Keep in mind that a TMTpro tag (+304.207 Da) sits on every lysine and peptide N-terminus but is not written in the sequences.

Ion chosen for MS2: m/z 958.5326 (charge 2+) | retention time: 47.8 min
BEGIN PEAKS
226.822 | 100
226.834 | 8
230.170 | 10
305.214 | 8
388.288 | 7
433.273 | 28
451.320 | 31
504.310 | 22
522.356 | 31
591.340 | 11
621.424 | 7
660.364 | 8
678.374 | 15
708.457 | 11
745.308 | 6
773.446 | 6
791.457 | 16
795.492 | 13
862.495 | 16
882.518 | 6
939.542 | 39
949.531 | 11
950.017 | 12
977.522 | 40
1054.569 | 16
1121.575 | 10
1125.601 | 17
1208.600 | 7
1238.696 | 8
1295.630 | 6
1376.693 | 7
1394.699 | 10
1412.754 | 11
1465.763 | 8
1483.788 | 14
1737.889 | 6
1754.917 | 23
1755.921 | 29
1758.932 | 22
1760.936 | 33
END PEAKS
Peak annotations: y1 = 451.320; y2 = 522.356; y3 = 621.424; y4 = 708.457; y5 = 795.492; y6 = 882.518; y7 = 939.542; y8 = 1054.569; y9 = 1125.601; y10 = 1238.696; y12 = 1412.754; y13 = 1483.788; b1 = 433.273; b2 = 504.310; b3 = 591.340; b4 = 678.374; b5 = 791.457; b6 = 862.495; b7 = 977.522; b9 = 1121.575; b10 = 1208.600; b11 = 1295.630; b12 = 1394.699; b4-H2O = 660.364; b5-H2O = 773.446; b12-H2O = 1376.693; parent-H2O++ = 949.531; parent-NH3++ = 950.017; whole tag = 305.214
Candidate: QASSLADGSSSVAK
Certainty: 99%
Modifications: only the fixed ones | Elemental formula: C68[13C]14H140N18[15N]4O29 | Monoisotopic mass: 1915.0508 Da | Error: -0.1 ppm | Matched intensity: 63% | Bond coverage: 13 of 13 | Neutral mass: 1915.051 Da

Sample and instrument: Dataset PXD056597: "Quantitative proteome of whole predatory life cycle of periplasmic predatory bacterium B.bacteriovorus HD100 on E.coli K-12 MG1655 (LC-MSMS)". The analysed material came from Bdellovibrio bacteriovorus HD100. Conditions of this sample: strain: HD100 and K-12 MG1655; material: cell pellet; genotype: wild type; medium: Ca/HEPES buffer. Digestion was done with trypsin. Measured on Orbitrap Fusion Lumos.